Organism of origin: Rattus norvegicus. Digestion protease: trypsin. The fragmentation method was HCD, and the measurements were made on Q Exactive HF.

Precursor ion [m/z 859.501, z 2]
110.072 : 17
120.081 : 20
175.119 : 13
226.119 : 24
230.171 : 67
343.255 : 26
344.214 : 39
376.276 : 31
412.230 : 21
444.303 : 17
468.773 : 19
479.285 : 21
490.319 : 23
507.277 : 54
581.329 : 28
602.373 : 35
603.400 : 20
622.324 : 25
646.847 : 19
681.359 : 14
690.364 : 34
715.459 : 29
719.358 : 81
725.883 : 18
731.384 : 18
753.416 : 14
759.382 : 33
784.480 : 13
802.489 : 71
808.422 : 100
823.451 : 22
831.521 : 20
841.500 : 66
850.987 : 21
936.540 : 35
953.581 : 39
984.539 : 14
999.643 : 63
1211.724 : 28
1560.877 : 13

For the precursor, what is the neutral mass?
Subtract 1.00728 from the m/z and multiply the result by 2: 1716.987 Da.

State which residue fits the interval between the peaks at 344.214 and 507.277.
The spacing of 163.063 matches tyrosine (Y), whose residue mass is 163.063.

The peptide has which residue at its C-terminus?
K, that is, lysine.

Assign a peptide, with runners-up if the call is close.
(+229.16)-NYPDPVSIINK(+229.16), very high, 99%

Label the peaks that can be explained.
719.358	b4
230.171	tag ion
999.643	y7
507.277	b2
344.214	b1
376.276	y1
1211.724	y9
490.319	y2
850.987	p-NH3++
479.285	a2
603.400	y3

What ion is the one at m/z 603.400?
That's y3 at m/z 603.400, in other words the last 3 residues (INK), charge 1+.

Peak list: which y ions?
y1, y2, y3, y7 and y9.

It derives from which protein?
Isoleucine--tRNA ligase, cytoplasmic (Iars1, F1LS86), residues 607 to 617.

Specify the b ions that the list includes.
b1, b2 and b4.